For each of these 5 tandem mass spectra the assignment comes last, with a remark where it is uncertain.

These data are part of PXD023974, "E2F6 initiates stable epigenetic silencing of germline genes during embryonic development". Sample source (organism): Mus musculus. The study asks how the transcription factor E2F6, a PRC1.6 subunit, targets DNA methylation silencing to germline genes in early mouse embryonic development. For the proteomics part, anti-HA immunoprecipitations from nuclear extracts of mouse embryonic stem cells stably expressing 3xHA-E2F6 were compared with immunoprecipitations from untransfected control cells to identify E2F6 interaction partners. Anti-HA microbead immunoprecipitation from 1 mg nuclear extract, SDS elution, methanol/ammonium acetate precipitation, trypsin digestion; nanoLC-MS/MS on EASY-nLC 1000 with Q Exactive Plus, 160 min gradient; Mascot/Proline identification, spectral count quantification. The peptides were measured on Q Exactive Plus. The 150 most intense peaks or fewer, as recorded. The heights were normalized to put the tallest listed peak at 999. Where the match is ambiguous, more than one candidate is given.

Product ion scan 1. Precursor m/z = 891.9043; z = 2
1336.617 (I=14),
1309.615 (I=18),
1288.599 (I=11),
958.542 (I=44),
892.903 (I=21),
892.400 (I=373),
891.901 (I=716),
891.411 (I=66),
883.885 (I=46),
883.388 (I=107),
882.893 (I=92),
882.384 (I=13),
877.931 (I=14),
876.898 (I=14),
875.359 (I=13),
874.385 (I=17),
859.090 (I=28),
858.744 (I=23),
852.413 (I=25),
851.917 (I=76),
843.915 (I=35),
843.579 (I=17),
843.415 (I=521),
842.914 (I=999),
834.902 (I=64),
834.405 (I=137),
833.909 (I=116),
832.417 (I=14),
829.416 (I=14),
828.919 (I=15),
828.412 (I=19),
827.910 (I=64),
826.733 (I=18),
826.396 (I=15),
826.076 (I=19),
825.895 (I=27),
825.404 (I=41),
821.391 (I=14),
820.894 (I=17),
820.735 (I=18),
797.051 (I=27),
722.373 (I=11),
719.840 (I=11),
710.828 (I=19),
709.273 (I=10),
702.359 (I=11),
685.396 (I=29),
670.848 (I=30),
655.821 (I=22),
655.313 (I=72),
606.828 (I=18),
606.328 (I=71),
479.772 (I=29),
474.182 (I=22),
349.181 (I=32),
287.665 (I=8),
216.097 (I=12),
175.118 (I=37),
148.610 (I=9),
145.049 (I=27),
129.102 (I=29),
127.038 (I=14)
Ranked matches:
- NTEEPSS[Phospho]PVRKESSR [0.85]
- NTEEPS[Phospho]SPVRKESSR [0.15]
The peaks do not settle the modification site.
Formula: C68H116N23O31P; Calculated mass: 1781.7945 Da
Fragment matches, assuming the first: y1 175.12, y3 349.18, y5 606.33, y8 958.54, y8^2+ 479.77, y11 1309.62, y11^2+ 655.31, y12^2+ 719.84, b2 216.10, b4 474.18, y12-H3PO4^2+ 670.85, y12-H2O^2+ 710.83, precursor-H3PO4^2+ 842.91, precursor-H2O^2+ 882.89, precursor^2+ 891.90, y11^2+ iso1 655.82, precursor-H3PO4^2+ iso1 843.42, precursor-H3PO4^2+ iso2 843.92, precursor-H2O^2+ iso1 883.39, precursor-H2O^2+ iso2 883.89, precursor^2+ iso1 892.40, precursor^2+ iso2 892.90

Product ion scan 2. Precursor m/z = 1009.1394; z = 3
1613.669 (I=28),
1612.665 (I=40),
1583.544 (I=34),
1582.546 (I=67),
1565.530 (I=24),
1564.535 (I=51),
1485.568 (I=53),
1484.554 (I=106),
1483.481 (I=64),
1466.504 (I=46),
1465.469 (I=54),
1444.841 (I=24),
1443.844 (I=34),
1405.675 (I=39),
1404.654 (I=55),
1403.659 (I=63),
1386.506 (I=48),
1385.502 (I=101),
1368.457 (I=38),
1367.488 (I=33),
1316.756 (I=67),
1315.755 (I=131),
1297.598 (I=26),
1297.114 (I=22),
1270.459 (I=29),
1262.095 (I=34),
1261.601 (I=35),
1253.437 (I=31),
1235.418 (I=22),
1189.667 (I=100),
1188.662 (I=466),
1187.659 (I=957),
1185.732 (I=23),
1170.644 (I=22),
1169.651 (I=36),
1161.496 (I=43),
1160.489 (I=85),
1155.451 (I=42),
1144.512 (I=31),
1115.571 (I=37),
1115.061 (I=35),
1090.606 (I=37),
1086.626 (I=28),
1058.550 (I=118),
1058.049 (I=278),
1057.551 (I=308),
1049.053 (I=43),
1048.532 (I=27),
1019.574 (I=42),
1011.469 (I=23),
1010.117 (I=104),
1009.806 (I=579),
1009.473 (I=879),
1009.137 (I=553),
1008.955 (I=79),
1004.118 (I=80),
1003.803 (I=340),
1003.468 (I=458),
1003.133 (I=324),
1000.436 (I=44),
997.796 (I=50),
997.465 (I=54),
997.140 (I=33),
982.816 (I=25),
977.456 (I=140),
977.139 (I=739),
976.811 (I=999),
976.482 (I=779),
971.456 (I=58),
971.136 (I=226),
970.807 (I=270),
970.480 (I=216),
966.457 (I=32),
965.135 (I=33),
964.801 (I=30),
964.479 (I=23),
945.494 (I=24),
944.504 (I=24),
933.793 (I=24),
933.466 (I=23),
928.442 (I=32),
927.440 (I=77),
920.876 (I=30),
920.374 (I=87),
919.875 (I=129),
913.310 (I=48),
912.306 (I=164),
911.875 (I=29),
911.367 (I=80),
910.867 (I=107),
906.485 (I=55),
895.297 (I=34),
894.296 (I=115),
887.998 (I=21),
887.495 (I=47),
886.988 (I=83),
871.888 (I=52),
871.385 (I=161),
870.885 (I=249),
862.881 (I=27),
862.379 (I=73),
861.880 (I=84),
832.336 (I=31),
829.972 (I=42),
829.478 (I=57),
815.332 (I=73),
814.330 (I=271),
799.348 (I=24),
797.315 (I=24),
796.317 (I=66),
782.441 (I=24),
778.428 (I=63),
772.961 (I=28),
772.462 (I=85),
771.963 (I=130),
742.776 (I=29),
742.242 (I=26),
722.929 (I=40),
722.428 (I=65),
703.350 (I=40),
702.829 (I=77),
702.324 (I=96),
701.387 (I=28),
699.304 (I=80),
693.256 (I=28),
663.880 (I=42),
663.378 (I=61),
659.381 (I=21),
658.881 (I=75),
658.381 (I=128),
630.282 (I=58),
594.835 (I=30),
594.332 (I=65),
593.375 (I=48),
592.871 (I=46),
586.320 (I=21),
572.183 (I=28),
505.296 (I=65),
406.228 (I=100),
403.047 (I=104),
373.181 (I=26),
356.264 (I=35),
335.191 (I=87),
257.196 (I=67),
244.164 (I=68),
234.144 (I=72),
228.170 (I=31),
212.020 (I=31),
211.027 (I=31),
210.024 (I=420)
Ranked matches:
- ESRQES[Phospho]DPEDDDVKKPALQSSVVATSK [0.98]
Formula: C121H202N35O53P; Calculated mass: 3024.3925 Da
Fragment matches: y2 234.14, y3 335.19, y4 406.23, y5 505.30, y8 778.43, y9 906.49, y10 1019.57, y11 1090.61, y12 1187.66, y12^2+ 594.33, y13 1315.76, y13^2+ 658.38, y14 1443.84, y14^2+ 722.43, y15^2+ 771.96, y16^2+ 829.48, y17^2+ 886.99, y18^2+ 944.50, y20^2+ 1057.55, y21^2+ 1115.06, b3 373.18, b5 630.28, b7 912.31, b10 1253.44, b11 1368.46, b12 1483.48, b12^2+ 742.24, b13 1582.55, b15^2+ 919.88, y12-H2O 1169.65, b6-H3PO4 699.30, b7-H3PO4 814.33, b7-H2O 894.30, b10-H3PO4 1155.45, b10-H2O 1235.42, b12-H3PO4 1385.50, b12-H2O 1465.47, b12-H3PO4^2+ 693.26, b13-H2O 1564.54, b14-H3PO4 1612.67, b15-H3PO4^2+ 870.89, b15-H2O^2+ 910.87, b18-H3PO4^2+ 1011.47, b23-H3PO4^2+ 1261.60, b24-H3PO4^2+ 1297.11, precursor-H3PO4^3+ 976.48, precursor-H2O^3+ 1003.13, precursor^3+ 1009.14, internal VK 228.17, internal KK 257.20, internal VKK 356.26, internal PEDDD 572.18, y12^2+ iso1 594.84, y13^2+ iso1 658.88, y13^2+ iso2 659.38, y14^2+ iso1 722.93, y15^2+ iso1 772.46, y15^2+ iso2 772.96, b7-H3PO4 iso1 815.33, y16^2+ iso1 829.97, b15-H3PO4^2+ iso1 871.39, b15-H3PO4^2+ iso2 871.89, y17^2+ iso1 887.50, y17^2+ iso2 888.00, b7-H2O iso1 895.30, b15-H2O^2+ iso1 911.37, b15-H2O^2+ iso2 911.88, b7 iso1 913.31, b15^2+ iso1 920.37, b15^2+ iso2 920.88, precursor-H3PO4^3+ iso1 976.81, precursor-H3PO4^3+ iso2 977.14, precursor-H2O^3+ iso1 1003.47, precursor-H2O^3+ iso2 1003.80, precursor^3+ iso1 1009.47, precursor^3+ iso2 1009.81, y20^2+ iso1 1058.05, y20^2+ iso2 1058.55, y21^2+ iso1 1115.57, y12-H2O iso1 1170.64, y12 iso1 1188.66, y12 iso2 1189.67, b23-H3PO4^2+ iso1 1262.10, b24-H3PO4^2+ iso1 1297.60, y13 iso1 1316.76, b12-H3PO4 iso1 1386.51, y14 iso1 1444.84, b13-H2O iso1 1565.53, b13 iso1 1583.54, b14-H3PO4 iso1 1613.67

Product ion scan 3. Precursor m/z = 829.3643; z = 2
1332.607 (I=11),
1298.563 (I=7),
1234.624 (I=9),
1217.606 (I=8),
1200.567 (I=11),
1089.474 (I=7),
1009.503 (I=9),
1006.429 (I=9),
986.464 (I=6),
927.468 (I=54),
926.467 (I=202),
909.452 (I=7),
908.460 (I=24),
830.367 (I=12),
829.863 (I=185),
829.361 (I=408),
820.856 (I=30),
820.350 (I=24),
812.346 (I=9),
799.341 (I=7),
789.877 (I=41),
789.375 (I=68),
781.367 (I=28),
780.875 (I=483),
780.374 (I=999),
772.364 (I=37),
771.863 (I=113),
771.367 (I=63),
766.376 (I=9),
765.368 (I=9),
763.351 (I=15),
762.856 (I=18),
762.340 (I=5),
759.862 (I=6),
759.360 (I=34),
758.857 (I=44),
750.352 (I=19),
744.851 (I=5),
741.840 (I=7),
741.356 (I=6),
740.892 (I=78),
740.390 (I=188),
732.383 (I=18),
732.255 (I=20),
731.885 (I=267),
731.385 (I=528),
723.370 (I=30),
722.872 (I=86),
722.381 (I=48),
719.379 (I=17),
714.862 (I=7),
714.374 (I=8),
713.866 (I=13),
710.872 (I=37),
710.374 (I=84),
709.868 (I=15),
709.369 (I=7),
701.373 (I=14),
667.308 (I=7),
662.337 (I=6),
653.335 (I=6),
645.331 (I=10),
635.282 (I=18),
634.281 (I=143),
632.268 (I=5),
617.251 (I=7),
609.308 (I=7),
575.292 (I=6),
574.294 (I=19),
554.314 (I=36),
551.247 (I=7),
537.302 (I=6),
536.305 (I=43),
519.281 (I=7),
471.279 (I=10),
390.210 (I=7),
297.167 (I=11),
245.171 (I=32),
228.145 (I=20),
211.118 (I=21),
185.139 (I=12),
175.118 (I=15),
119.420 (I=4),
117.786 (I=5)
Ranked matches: unassigned

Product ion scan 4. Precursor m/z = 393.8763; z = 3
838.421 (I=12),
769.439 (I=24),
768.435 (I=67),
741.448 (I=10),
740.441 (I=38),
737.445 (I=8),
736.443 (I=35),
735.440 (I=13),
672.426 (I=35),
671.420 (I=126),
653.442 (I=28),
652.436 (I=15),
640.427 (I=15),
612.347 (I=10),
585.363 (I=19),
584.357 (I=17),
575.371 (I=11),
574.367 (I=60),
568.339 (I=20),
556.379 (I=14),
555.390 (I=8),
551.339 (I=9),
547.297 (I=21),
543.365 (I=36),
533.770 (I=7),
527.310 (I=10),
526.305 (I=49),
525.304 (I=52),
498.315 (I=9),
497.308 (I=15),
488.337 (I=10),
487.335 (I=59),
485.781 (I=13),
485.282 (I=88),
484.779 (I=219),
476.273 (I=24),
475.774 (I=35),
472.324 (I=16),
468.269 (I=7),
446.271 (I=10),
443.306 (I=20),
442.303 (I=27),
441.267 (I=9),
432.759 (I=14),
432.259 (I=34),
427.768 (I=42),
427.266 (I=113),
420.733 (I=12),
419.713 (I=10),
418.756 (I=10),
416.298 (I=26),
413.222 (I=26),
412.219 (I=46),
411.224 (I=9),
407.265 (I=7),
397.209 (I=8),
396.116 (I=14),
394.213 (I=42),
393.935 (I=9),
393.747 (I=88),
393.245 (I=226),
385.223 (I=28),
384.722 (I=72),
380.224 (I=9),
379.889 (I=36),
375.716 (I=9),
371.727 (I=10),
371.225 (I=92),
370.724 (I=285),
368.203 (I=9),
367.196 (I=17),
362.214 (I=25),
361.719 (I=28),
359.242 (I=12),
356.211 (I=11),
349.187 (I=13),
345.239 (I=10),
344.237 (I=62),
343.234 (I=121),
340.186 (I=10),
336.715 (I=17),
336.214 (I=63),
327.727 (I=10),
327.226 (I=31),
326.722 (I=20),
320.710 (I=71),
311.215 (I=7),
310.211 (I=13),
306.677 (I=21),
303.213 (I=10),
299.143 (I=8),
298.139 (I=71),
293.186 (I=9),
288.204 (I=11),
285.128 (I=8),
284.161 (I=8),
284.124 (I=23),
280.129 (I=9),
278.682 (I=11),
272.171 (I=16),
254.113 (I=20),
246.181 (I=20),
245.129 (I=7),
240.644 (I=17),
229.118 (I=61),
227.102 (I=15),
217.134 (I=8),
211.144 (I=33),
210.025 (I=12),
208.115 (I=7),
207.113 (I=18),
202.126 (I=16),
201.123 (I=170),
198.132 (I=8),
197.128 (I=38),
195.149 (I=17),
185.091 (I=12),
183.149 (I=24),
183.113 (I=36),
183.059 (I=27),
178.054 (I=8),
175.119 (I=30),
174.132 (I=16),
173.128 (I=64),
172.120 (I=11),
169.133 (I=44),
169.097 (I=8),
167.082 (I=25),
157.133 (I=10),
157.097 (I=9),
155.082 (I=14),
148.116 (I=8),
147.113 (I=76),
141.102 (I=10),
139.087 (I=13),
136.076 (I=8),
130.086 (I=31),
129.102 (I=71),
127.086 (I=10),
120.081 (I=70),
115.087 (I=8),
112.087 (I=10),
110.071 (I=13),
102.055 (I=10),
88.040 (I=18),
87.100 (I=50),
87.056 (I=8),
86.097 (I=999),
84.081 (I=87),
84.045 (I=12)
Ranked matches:
- IDIS[Phospho]PSALRK [0.99]
Formula: C48H87N14O18P; Calculated mass: 1178.6060 Da
Fragment matches: y1 147.11, y2 303.21, y3 416.30, y4 487.34, y5 574.37, y6 671.42, y6^2+ 336.21, y7 838.42, y7^2+ 419.71, y9^2+ 533.77, b2 229.12, y1-H2O 129.10, y1-NH3 130.09, y5-H2O^2+ 278.68, y7-H3PO4 740.44, y7-H3PO4^2+ 370.72, y8-H3PO4^2+ 427.27, y9-H3PO4^2+ 484.78, b4-H3PO4 411.22, b9-H3PO4^2+ 468.27, a2 201.12, internal PS-CO 157.10, internal PS-H2O 167.08, internal PS 185.09, internal DIS[Phospho] 396.12, immonium K-NH3 84.08, immonium L/I 86.10, immonium D 88.04, immonium R-NH3 112.09, immonium L/I iso1 87.10, y1 iso1 148.12, a2 iso1 202.13, y6^2+ iso1 336.72, y7-H3PO4^2+ iso1 371.23, y7-H3PO4^2+ iso2 371.73, y8-H3PO4^2+ iso1 427.77, y9-H3PO4^2+ iso1 485.28, y9-H3PO4^2+ iso2 485.78, y4 iso1 488.34, y5 iso1 575.37, y6 iso1 672.43, y7-H3PO4 iso1 741.45

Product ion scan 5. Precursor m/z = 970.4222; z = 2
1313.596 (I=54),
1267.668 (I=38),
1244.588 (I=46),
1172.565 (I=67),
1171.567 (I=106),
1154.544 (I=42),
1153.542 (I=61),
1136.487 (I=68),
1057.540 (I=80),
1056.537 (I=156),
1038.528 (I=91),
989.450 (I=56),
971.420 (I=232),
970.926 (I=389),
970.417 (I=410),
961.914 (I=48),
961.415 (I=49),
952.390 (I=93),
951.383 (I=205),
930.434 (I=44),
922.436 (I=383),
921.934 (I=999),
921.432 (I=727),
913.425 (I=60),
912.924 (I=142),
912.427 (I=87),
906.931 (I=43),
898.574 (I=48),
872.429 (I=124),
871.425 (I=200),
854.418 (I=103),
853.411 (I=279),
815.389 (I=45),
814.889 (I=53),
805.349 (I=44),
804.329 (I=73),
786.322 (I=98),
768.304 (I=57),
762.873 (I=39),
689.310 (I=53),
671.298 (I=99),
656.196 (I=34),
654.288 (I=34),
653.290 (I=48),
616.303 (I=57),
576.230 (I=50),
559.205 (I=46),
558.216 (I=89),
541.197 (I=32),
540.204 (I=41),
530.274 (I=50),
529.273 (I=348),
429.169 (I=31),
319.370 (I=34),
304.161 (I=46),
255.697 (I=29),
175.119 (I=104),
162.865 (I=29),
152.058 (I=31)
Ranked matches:
- SGSSQELDGKPSAS[Phospho]PQER [0.50]
- SGSSQELDGKPS[Phospho]ASPQER [0.30]
- anything else [0.20]
The peaks do not settle the modification site.
Fragment matches, assuming the first: y1 175.12, y2 304.16, y4 529.27, y8 951.38, y10 1136.49, b6 576.23, b7 689.31, b8 804.33, b10 989.45, b13 1244.59, y8-H3PO4 853.41, y10-H3PO4 1038.53, y11-H3PO4 1153.54, b5-H2O 429.17, b6-H2O 558.22, b6-NH3 559.21, b7-H2O 671.30, b8-H2O 786.32, b14-H3PO4 1313.60, precursor-H3PO4^2+ 921.43, precursor-H2O^2+ 961.42, precursor^2+ 970.42, y4 iso1 530.27, y8-H3PO4 iso1 854.42, precursor-H3PO4^2+ iso1 921.93, precursor-H3PO4^2+ iso2 922.44, y8 iso1 952.39, precursor-H2O^2+ iso1 961.91, precursor^2+ iso1 970.93, precursor^2+ iso2 971.42, y11-H3PO4 iso1 1154.54